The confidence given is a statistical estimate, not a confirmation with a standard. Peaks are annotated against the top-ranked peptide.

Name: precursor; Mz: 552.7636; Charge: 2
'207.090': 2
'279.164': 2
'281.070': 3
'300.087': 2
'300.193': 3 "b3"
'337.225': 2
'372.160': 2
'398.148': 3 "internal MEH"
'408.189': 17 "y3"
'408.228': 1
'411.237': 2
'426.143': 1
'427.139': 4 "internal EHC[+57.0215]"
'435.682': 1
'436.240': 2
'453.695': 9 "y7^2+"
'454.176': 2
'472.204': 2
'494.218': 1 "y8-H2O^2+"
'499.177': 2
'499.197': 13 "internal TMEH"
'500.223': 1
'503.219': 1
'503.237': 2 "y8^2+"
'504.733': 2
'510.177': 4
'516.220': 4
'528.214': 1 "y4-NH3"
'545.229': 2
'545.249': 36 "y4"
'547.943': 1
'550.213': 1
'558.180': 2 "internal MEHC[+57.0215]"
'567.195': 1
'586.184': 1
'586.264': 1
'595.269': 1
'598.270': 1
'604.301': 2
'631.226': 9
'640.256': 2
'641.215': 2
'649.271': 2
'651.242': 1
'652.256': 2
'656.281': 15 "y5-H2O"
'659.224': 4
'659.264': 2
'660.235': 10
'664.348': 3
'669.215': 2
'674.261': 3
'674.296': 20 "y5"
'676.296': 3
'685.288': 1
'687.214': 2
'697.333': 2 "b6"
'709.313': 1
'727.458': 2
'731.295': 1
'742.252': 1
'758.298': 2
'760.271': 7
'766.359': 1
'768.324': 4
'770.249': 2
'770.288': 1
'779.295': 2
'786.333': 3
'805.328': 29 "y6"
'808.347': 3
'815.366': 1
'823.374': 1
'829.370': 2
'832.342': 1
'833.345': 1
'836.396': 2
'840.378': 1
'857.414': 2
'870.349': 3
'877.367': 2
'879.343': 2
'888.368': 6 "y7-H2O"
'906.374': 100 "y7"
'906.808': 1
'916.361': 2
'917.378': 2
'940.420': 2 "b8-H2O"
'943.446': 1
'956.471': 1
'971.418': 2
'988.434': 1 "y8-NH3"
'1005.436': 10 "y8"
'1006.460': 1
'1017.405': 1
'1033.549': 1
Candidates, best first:
#1 VVTMEHC[+57.0215]TK	very high, 99%
Modified residues: carbamidomethylation on C7; Calculated monoisotopic mass: 1103.5104 Da; Bonds covered: 6 of 8; Precursor neutral mass: 1103.513 Da

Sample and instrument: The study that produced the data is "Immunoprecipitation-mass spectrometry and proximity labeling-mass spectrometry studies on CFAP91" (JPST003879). Sample: Mus musculus. Recorded for this sample: method: nanoLC-MS/MS, timsTOF Pro. Proteolytic enzyme: trypsin.